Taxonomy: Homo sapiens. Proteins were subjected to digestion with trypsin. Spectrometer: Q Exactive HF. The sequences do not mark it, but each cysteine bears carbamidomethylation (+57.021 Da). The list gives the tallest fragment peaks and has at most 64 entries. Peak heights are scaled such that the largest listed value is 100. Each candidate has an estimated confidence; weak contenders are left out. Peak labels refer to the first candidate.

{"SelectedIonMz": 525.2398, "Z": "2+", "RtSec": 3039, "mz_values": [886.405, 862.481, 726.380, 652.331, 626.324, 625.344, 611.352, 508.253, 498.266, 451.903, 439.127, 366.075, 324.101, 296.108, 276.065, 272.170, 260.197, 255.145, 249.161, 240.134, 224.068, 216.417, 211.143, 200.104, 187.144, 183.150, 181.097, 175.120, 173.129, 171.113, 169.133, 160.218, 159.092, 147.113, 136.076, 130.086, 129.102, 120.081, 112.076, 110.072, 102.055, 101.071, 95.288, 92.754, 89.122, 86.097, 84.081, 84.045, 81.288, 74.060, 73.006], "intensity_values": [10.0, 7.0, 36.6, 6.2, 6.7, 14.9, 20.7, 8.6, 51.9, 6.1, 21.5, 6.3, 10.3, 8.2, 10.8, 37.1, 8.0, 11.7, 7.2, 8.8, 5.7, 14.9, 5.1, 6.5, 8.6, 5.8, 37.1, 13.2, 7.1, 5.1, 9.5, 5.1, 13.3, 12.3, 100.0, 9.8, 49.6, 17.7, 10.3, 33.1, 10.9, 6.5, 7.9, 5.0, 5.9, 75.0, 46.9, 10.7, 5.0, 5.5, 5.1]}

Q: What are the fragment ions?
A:
y1 +R	175.120
y2 +P	272.170
y4 +PE	498.266
y5 +L	611.352
y6 +D	726.380
y7 +C	886.405
b2 +YC	324.101
b3 +D	439.127
y2-NH3	255.145
a2	296.108
int(LP-CO)	183.150
int(LP)	211.143
int(CD)	276.065
imm E-H2O	84.045
imm L/I	86.097
imm E	102.055
imm Y	136.076

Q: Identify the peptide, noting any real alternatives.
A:
1. YCDLPEPR, probability 99%

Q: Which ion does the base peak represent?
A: m/z 136.076 is identified as imm Y, representing the immonium ion of tyrosine.

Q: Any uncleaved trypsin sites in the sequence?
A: Missed cleavages: none.

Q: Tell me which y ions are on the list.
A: y1, y2, y4, y5, y6 and y7.

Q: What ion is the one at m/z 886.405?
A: m/z 886.405: y7, the last 7 residues (CDLPEPR), charge 1+.